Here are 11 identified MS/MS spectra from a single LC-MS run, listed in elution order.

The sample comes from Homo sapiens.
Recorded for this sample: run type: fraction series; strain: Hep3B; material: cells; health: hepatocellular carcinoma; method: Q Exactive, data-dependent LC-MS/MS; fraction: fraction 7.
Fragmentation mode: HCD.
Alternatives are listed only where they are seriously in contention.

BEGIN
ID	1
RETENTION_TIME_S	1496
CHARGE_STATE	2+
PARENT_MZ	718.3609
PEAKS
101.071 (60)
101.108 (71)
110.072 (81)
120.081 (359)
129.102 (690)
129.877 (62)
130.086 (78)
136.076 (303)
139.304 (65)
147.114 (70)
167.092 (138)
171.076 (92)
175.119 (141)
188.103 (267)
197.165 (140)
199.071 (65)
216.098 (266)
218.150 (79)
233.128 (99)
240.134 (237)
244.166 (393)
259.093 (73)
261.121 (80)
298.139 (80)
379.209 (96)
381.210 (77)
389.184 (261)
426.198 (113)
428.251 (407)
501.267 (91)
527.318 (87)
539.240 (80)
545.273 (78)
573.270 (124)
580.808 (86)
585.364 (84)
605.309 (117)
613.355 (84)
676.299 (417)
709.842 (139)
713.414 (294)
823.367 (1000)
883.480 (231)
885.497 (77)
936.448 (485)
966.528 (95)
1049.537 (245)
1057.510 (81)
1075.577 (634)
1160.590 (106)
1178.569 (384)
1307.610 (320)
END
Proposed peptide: KEELIFHC(+57.02)GFR (confident)
Modified residues: carbamidomethylation on C8 | Elemental formula: C65H98N18O17S | Neutral mass: 1434.707 Da
Labelled peaks:
823.367	y6+
936.448	y7+
676.299	y5+
1178.569	y9+
120.081	Imm-F
1307.610	y10+
1049.537	y8+
240.134	b2-H2O+
175.119	y1+
709.842	precursor-NH3++
379.209	y3+
613.355	b5+
585.364	a5+
110.072	Imm-H
1057.510	b8+
539.240	y4+
259.093	internal-EE
101.108	a1+

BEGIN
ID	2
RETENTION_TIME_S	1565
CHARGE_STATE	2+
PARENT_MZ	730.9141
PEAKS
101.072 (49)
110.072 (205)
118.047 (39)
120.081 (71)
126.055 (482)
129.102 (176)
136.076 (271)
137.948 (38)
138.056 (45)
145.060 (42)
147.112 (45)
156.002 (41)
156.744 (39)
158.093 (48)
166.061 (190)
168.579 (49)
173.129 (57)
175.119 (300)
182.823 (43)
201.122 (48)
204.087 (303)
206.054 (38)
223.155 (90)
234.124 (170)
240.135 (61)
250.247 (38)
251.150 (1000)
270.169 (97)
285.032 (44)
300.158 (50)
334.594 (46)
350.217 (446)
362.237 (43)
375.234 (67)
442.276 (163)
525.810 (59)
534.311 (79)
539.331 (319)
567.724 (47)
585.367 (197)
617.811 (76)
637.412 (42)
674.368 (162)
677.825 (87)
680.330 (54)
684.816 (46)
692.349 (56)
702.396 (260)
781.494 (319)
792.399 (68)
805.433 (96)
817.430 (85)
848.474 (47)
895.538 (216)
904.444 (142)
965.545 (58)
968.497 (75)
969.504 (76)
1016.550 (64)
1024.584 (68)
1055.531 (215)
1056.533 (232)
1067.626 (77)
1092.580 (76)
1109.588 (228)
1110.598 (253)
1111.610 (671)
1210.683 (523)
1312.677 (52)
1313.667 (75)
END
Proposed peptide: LHVSENPVPLTVR (confident)
Modified residues: none | Elemental formula: C65H109N19O19 | Neutral mass: 1459.814 Da
Labelled peaks:
251.150	b2+
1111.610	y10+
1210.683	y11+
350.217	b3+
781.494	y7+
175.119	y1+
895.538	y8+
110.072	Imm-H
585.367	y5+
674.368	y12++
223.155	a2+
1024.584	y9+
375.234	y3+
173.129	internal-TV-CO
680.330	b6+
158.093	y1-NH3+
201.122	internal-TV

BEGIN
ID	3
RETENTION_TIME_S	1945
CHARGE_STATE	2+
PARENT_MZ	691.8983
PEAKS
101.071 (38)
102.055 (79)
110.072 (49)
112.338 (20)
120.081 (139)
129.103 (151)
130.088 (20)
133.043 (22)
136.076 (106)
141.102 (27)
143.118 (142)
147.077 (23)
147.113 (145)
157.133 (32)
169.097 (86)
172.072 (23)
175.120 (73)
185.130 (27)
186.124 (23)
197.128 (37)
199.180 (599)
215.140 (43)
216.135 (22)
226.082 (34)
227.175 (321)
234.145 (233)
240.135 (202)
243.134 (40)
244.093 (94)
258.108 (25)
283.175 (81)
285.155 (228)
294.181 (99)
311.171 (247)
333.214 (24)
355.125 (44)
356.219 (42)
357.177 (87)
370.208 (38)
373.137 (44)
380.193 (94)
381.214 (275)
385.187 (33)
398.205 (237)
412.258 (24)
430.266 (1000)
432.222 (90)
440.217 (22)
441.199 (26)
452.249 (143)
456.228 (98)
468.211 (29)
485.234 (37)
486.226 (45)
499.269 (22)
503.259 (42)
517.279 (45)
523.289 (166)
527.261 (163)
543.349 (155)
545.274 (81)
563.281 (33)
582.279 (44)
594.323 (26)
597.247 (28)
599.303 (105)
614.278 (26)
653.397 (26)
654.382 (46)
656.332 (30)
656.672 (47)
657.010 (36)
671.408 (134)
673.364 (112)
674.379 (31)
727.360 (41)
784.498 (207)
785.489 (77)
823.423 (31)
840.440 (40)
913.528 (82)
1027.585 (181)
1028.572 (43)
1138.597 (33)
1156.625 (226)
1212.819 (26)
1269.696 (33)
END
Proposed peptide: ILENELQIPVSK (confident)
Modified residues: none | Elemental formula: C62H107N15O20 | Neutral mass: 1381.782 Da
Labelled peaks:
430.266	y4+
199.180	a2+
227.175	b2+
234.145	y2+
1156.625	y10+
784.498	y7+
1027.585	y9+
543.349	y5+
129.103	y1-H2O+
147.113	y1+
452.249	b4-H2O+
671.408	y6+
599.303	b5+
244.093	internal-EN
357.177	internal-LEN
913.528	y8+
102.055	Imm-E
654.382	y6-NH3+
582.279	b5-NH3+
355.125	internal-ENE-H2O
373.137	internal-ENE
215.140	internal-LE-CO
356.219	b3+
840.440	b7+
243.134	internal-LE
101.071	Imm-Q
485.234	internal-NELQ
197.128	internal-PV
226.082	internal-EN-H2O
1269.696	y11+
1138.597	y10-H2O+
823.423	b7-NH3+
653.397	y6-H2O+
333.214	y3+
412.258	y4-H2O+
216.135	y2-H2O+
130.088	y1-NH3+

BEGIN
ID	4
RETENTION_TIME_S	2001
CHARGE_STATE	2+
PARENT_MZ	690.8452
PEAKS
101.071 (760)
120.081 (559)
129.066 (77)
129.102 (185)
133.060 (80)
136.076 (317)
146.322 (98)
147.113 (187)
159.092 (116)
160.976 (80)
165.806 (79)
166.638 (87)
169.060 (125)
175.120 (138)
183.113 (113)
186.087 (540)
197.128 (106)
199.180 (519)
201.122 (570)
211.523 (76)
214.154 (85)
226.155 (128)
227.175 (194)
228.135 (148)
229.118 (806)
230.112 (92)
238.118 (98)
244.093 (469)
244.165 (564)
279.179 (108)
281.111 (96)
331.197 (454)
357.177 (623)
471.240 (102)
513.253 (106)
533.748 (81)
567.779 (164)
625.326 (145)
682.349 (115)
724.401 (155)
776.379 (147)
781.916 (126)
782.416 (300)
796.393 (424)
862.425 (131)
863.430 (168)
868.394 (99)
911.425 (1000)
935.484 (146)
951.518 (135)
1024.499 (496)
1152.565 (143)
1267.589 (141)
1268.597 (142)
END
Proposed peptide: IDQIDNGFFSPK (confident)
Modified residues: none | Elemental formula: C63H93N15O20 | Neutral mass: 1379.676 Da
Labelled peaks:
911.425	y8+
229.118	b2+
101.071	Imm-Q
357.177	b3+
201.122	a2+
244.165	y2+
120.081	Imm-F
1024.499	y9+
244.093	internal-DQ
331.197	y3+
796.393	y7+
147.113	y1+
129.102	y1-H2O+
567.779	y10-H2O++
625.326	y5+
1152.565	y10+
1268.597	y11+ isotope
1267.589	y11+
226.155	y2-H2O+
682.349	y6+

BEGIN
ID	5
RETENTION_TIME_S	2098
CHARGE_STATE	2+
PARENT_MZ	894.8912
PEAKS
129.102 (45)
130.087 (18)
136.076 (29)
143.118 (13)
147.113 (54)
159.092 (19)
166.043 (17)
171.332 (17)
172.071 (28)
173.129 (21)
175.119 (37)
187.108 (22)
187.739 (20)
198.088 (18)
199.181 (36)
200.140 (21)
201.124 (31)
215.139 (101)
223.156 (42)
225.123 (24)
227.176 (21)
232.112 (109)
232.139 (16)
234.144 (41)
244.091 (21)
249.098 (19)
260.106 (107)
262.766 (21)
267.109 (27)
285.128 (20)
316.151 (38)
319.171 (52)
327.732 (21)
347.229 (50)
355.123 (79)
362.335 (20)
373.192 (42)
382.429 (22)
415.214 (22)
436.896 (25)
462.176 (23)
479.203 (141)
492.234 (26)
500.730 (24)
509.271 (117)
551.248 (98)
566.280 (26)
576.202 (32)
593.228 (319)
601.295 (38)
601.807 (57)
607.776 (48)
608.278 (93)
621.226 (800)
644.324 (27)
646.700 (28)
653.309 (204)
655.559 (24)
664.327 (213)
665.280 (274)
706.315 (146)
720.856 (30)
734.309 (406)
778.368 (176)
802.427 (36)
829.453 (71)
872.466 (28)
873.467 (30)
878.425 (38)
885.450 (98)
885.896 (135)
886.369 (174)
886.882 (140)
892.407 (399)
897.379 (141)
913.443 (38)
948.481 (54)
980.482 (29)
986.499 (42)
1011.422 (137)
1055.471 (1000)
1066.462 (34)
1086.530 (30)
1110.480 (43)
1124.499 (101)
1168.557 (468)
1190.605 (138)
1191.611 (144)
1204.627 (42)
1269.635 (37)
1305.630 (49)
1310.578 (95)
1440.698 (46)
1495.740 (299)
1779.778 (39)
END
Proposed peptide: (-17.03)-QENEHIYNLWC(+57.02)SGR (confident)
Modified residues: cyclisation to pyroglutamate on the N-terminus and carbamidomethylation on C11 | Elemental formula: C77H109N23O25S | Neutral mass: 1787.768 Da
Labelled peaks:
1055.471	y8+
621.226	b5+
1168.557	y9+
734.309	b6+
892.407	y7+
593.228	a5+
665.280	y5+
653.309	y10++
778.368	y6+
886.369	precursor-NH3++
706.315	a6+
897.379	b7+
479.203	y4+
1011.422	b8+
885.896	precursor-H2O++
1124.499	b9+
1310.578	b10+
355.123	b3+
319.171	y3+
1305.630	y10+
175.119	y1+
136.076	Imm-Y
267.109	internal-EH
462.176	y4-NH3+
244.091	internal-EN
249.098	internal-EH-H2O
159.092	Imm-W
232.139	y2+

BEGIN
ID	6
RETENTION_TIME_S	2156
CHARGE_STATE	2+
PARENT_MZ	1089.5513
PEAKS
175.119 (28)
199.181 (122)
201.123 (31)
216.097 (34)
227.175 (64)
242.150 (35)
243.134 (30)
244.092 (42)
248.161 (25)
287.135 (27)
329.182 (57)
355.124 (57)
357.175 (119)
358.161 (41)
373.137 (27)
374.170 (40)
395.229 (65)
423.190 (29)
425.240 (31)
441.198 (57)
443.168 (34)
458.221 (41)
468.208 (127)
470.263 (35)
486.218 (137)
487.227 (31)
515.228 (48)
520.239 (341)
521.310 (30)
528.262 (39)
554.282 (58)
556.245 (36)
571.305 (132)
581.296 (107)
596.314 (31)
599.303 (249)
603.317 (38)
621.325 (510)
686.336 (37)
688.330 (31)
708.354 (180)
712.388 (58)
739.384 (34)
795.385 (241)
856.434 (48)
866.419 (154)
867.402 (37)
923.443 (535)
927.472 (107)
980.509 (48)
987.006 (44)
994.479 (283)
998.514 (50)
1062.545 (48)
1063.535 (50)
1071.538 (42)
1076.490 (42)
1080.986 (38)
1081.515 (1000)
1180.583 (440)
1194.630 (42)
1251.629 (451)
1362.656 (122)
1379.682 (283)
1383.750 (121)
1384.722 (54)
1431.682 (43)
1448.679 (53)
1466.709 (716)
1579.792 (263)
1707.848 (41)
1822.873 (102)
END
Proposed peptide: LLEDGALSQAVSAGASSPEFTK (confident)
Modified residues: none | Elemental formula: C94H152N24O35 | Neutral mass: 2177.088 Da
Labelled peaks:
1081.515	y11+
1466.709	y15+
923.443	y9+
621.325	y5+
1251.629	y13+
1180.583	y12+
994.479	y10+
1379.682	y14+
1579.792	y16+
599.303	b6+
795.385	y7+
708.354	y6+
866.419	y8+
571.305	a6+
1362.656	y14-NH3+
199.181	a2+
357.175	internal-DGAL
581.296	b6-H2O+
927.472	b9+
1822.873	y19+
395.229	y3+
227.175	b2+
712.388	b7+
329.182	internal-LSQ
1448.679	y15-H2O+
998.514	b10+
980.509	b10-H2O+
244.092	internal-DGA
358.161	internal-LED
1707.848	y18+
374.170	internal-PEF
528.262	b5+
603.317	y5-H2O+
242.150	internal-GAL
216.097	internal-SQ
201.123	internal-LS
243.134	internal-LE
373.137	internal-EDGA
287.135	internal-SQA
248.161	y2+

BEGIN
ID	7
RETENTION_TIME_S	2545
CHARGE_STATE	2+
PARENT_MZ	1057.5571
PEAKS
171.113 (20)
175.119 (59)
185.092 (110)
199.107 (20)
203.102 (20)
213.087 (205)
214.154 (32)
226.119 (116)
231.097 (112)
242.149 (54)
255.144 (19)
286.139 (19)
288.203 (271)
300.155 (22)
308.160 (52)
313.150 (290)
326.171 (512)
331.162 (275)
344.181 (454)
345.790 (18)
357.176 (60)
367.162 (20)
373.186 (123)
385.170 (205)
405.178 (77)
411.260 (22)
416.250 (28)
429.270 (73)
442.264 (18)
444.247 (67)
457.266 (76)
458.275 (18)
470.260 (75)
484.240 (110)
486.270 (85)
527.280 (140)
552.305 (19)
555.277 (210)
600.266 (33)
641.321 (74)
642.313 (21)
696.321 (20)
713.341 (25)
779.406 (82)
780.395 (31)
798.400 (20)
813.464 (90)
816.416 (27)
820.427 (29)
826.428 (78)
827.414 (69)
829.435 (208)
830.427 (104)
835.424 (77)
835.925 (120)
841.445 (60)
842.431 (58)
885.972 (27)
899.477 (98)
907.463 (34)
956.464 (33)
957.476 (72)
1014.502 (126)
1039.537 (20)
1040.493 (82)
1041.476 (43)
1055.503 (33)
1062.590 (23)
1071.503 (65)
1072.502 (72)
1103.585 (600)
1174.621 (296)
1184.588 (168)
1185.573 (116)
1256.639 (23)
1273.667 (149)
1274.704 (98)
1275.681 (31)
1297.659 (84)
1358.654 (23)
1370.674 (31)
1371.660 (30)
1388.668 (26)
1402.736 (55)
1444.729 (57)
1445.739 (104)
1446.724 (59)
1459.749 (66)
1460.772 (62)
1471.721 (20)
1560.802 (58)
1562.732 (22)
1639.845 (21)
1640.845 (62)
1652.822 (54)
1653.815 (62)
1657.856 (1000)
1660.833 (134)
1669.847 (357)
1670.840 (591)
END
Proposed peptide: ETLIPTGEVAPVQGTAFDLR (confident)
Modified residues: none | Elemental formula: C94H152N24O31 | Neutral mass: 2113.100 Da
Labelled peaks:
1657.856	y16+
1103.585	y10+
326.171	b3-H2O+
344.181	b3+
1174.621	y11+
288.203	y2+
555.277	internal-PTGEVA
829.435	y16++
385.170	internal-PTGE
213.087	b2-H2O+
231.097	b2+
484.240	internal-PTGEV
779.406	y7+
457.266	b4+
429.270	a4+
1459.749	y14+
357.176	internal-GEVA
175.119	y1+
1560.802	y15+
1402.736	y13+
907.463	y8+
820.427	y16-H2O++
885.972	y17++
300.155	internal-EVA
1639.845	y16-H2O+
171.113	internal-VA
199.107	internal-PT
203.102	a2+
286.139	internal-GEV

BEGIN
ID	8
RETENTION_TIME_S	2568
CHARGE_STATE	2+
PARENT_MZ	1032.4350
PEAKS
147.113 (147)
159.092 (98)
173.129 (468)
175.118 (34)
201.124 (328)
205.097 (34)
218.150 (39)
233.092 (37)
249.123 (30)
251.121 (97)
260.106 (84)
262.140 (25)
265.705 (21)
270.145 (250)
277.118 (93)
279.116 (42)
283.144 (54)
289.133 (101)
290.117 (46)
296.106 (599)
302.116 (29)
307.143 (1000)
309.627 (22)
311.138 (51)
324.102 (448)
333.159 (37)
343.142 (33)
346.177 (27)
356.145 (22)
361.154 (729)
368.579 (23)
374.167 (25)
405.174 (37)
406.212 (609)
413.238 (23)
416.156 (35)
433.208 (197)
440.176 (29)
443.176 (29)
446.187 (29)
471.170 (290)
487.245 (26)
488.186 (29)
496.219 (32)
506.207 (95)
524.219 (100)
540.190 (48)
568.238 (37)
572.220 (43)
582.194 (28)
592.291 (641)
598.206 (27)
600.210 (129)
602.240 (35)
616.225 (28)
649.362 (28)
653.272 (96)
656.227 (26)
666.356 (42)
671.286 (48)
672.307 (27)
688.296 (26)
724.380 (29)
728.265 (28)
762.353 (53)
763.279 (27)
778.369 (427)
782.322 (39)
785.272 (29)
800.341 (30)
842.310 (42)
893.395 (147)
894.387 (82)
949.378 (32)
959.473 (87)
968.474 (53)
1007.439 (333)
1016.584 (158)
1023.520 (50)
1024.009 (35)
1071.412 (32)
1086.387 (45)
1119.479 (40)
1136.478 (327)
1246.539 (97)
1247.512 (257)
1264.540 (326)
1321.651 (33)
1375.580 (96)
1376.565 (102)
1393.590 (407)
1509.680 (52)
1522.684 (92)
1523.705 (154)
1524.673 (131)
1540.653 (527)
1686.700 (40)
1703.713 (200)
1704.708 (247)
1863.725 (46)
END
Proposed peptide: SIC(+57.02)YFEQENDWWVC(+57.02)K (confident)
Modified residues: carbamidomethylation on C3 and carbamidomethylation on C14 | Elemental formula: C93H126N22O28S2 | Neutral mass: 2062.855 Da
Labelled peaks:
307.143	y2+
361.154	b3+
592.291	y4+
406.212	y3+
296.106	internal-C(+57.02)Y-CO
1540.653	y11+
173.129	a2+
324.102	internal-C(+57.02)Y
778.369	y5+
1393.590	y10+
1007.439	y7+
201.124	b2+
1136.478	y8+
1264.540	y9+
471.170	internal-C(+57.02)YF
1247.512	y9-NH3+
1704.708	y12+ isotope
1703.713	y12+
893.395	y6+
147.113	y1+
600.210	internal-C(+57.02)YFE
1376.565	y10-NH3+
289.133	y2-H2O+
524.219	b4+
159.092	Imm-W
1246.539	y9-H2O+
653.272	b5-H2O+
1375.580	y10-H2O+
506.207	b4-H2O+
277.118	internal-FE
260.106	internal-VC(+57.02)
283.144	internal-YF-CO
311.138	internal-YF
671.286	b5+
290.117	y2-NH3+
1686.700	y12-NH3+
782.322	b6-H2O+
405.174	internal-FEQ
333.159	a3+
568.238	internal-YFEQ
416.156	internal-NDW
602.240	internal-NDWW
343.142	b3-H2O+
496.219	a4+
249.123	internal-FE-CO
302.116	internal-DW
446.187	internal-WVC(+57.02)
688.296	y10-H2O++

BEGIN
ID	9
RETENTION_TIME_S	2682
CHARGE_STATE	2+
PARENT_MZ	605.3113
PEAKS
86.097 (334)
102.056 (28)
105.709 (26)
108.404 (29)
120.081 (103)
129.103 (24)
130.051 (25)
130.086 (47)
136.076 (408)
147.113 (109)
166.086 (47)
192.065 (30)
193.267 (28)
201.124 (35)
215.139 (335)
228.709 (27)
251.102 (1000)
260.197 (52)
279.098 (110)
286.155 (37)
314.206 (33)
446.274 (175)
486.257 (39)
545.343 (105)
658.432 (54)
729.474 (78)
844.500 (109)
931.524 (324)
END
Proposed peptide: N(+0.98)YSDAIVWLK (confident)
Modified residues: deamidation on N1 | Elemental formula: C57H84N12O17 | Neutral mass: 1208.608 Da
Labelled peaks:
251.102	a2+
136.076	Imm-Y
86.097	Imm-L/I
931.524	y8+
446.274	y3+
279.098	b2+
844.500	y7+
147.113	y1+
545.343	y4+
729.474	y6+
658.432	y5+
260.197	y2+
130.086	y1-NH3+
286.155	internal-VW
129.103	y1-H2O+

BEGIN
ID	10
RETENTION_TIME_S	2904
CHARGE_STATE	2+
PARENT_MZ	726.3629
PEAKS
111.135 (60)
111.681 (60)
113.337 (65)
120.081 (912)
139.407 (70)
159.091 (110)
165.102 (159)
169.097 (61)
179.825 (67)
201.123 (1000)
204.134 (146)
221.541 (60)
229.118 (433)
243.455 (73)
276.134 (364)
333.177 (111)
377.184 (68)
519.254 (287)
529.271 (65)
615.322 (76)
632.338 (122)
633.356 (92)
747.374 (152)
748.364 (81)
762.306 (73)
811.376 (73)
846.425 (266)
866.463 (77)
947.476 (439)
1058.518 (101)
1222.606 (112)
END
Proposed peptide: DIFQTVDLWEGK selected as M+1 (probable)
Modified residues: none | Elemental formula: C67H99N15O21 | Neutral mass: 1450.711 Da (M+1 peak)
Labelled peaks:
201.123	a2+
120.081	Imm-F
947.476	y8+
229.118	b2+
276.134	internal-FQ
519.254	y4+
846.425	y7+
747.374	y6+
204.134	y2+
632.338	y5+
1222.606	y10+
333.177	y3+
159.091	Imm-W
1058.518	y9-NH3+
615.322	y5-NH3+
377.184	internal-FQT
529.271	y9-H2O++

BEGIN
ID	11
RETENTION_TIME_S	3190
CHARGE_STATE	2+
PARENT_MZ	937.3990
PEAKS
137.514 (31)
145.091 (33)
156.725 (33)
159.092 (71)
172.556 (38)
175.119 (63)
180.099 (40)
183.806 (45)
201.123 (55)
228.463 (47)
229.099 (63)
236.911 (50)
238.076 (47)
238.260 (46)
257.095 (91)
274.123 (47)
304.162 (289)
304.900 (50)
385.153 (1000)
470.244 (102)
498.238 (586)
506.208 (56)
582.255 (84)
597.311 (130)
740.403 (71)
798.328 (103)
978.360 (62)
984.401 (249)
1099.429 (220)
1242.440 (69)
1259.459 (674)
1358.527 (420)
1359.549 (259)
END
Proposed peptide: C(+57.02)LQIVC(+57.02)DWTDYDER selected as M+1 (probable)
Modified residues: carbamidomethylation on C1 and carbamidomethylation on C6 | Elemental formula: C79H117N21O28S2 | Neutral mass: 1872.783 Da (M+1 peak)
Labelled peaks:
385.153	b3-NH3+
1259.459	y9+
498.238	b4-NH3+
1358.527	y10+
304.162	y2+
984.401	y7+
1099.429	y8+
597.311	b5-NH3+
798.328	y6+
582.255	y4+
159.092	Imm-W
1242.440	y9-NH3+
175.119	y1+
274.123	b2+